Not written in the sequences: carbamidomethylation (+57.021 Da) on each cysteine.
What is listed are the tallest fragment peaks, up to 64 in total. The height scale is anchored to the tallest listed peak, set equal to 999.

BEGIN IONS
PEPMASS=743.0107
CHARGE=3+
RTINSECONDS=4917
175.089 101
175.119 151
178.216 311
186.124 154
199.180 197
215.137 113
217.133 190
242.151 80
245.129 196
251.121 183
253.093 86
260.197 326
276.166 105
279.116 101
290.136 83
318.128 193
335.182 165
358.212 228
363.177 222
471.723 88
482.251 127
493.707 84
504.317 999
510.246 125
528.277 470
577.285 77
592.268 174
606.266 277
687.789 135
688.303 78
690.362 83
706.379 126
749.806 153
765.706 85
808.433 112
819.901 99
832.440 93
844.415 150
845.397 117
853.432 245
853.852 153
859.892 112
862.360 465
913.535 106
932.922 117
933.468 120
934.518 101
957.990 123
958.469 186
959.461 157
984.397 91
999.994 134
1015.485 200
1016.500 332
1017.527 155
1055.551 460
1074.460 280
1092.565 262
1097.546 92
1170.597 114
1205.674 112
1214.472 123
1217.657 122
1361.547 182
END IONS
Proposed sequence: GPAHFYATNDHYFSDPFLK
Certainty: 99%
Alternative assignments: none in contention
Modified residues: none
Mass error: -3.0 ppm
Explained intensity: 40%
Bonds covered: 9 of 18
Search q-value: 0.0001
Taxon: Homo sapiens
Precursor neutral mass: 2226.010 Da
Order not fixed by the main ion series: G1-H4, Y6-T8, N9-D10, S14-D15, P16-F17, L18-K19
Identified fragments: y2 260.197, a4 335.182, int PFL 358.212, b4 363.177, a5 482.251, y4 504.317, b5 510.246, y9 2+ 577.285, b11 2+ 606.266, b12 2+ 687.789, y6 706.379, b8 845.397, y7 853.432, b15-NH3 2+ 853.852, b15 2+ 862.360, y15 2+ 932.922, y8 1016.500, b10 1074.460

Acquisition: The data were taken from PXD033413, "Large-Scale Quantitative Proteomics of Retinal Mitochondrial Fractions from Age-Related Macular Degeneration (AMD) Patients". The sample derives from Homo sapiens. Recorded for this sample: material: retinal pigment epithelium, organelle-enriched fraction; clinical group: early AMD (Minnesota Grading System stage 2). Proteolytic enzyme: trypsin. Source instrument: Orbitrap Fusion Lumos.